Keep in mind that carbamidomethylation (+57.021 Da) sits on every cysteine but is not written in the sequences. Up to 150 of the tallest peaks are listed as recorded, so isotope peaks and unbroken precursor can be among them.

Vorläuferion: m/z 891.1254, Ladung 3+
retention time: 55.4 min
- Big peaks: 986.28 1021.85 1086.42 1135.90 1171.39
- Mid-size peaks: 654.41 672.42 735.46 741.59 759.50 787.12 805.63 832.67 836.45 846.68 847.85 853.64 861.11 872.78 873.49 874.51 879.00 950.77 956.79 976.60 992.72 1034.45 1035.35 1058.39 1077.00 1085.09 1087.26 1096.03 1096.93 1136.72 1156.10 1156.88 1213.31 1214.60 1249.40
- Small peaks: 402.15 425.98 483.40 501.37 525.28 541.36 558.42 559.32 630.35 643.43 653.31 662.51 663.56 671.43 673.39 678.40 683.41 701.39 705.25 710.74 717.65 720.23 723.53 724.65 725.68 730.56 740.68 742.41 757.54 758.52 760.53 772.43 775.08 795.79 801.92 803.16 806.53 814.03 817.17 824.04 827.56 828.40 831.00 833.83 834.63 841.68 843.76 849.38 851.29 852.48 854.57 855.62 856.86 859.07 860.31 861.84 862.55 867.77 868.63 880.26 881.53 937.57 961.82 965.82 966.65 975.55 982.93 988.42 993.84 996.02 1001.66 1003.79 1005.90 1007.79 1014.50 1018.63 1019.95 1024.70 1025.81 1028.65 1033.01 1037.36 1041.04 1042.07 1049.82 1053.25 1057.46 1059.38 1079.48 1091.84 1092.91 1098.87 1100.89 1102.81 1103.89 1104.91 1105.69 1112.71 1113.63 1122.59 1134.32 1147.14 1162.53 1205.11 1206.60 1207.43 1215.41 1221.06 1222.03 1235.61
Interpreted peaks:
559.32  y5
1112.71  y10
836.45  y15 2+
950.77  y17 2+ +DI
986.28  y18 2+ +A
1021.85  y19 2+ +A
1086.42  y20 2+ +E
1135.90  y21 2+ +V
1171.39  y22 2+ +A
402.15  b5
630.35  b7 +VE
701.39  b8 +A
772.43  b9 +A
1113.63  y10 13C
Match: GSDAAVEAADIVLMTDQPSKIAEAIR (0.98)
Molecular formula: C113H191N31O41S
Error: +0.3 ppm
Bond coverage: 9 of 25
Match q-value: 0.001
Organism: Bacillus subtilis
Neutral mass: 2670.354 Da
Cleavage: one end was not made by the enzyme

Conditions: Sample origin: Bacillus subtilis subsp. subtilis str. 168. Conditions of this sample: strain: 168 trp+; material: cells (intracellular proteins); extract: Arg-C digest; method: LTQ Orbitrap Elite, CID. Fragmentation technique: CID. Fragments were measured at unit resolution, so match them within 0.5 m/z.